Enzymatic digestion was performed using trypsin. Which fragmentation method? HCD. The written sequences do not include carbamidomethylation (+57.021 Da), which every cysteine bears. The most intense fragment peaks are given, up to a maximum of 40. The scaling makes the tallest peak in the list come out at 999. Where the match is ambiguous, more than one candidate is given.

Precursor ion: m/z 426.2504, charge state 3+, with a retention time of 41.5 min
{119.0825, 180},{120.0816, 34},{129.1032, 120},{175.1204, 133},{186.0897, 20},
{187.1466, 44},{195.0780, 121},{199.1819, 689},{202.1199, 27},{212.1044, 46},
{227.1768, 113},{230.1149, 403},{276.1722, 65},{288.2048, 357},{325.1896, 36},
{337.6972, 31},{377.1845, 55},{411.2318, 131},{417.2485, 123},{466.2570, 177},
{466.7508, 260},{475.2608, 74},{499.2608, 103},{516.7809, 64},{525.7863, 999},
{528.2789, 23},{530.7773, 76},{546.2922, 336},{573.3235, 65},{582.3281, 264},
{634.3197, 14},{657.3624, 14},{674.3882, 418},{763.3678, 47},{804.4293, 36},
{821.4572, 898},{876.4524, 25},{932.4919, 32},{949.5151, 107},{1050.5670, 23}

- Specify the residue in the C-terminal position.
  R = arginine.

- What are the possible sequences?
    LITQFKEEIR [0.99]

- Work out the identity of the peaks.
  525.7863 -> y8++ | 821.4572 -> y6+ | 199.1819 -> a2+ | 674.3882 -> y5+ | 230.1149 -> int. TQ | 288.2048 -> y2+ | 546.2922 -> y4+ | 582.3281 -> y9++ | 466.7508 -> y7-NH3++ | 466.2570 -> y7-H2O++ | 175.1204 -> y1+ | 411.2318 -> y6++ | 417.2485 -> y3+ | 227.1768 -> b2+ | 949.5151 -> y7+ | 475.2608 -> y7++ | 276.1722 -> int. FK | 573.3235 -> y9-H2O++ | 516.7809 -> y8-H2O++ | 377.1845 -> int. TQF | 212.1044 -> int. TQ-H2O | 804.4293 -> y6-NH3+ | 120.0816 -> immonium F | 932.4919 -> y7-NH3+ | 337.6972 -> y5++ | 202.1199 -> int. TQ-CO | 1050.5670 -> y8+ | 528.2789 -> y4-H2O+ | 657.3624 -> y5-NH3+

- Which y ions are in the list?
  y1, y2, y3, y4, y5, y6, y7, y8 and y9.

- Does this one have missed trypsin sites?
  Yes, 1: after K6.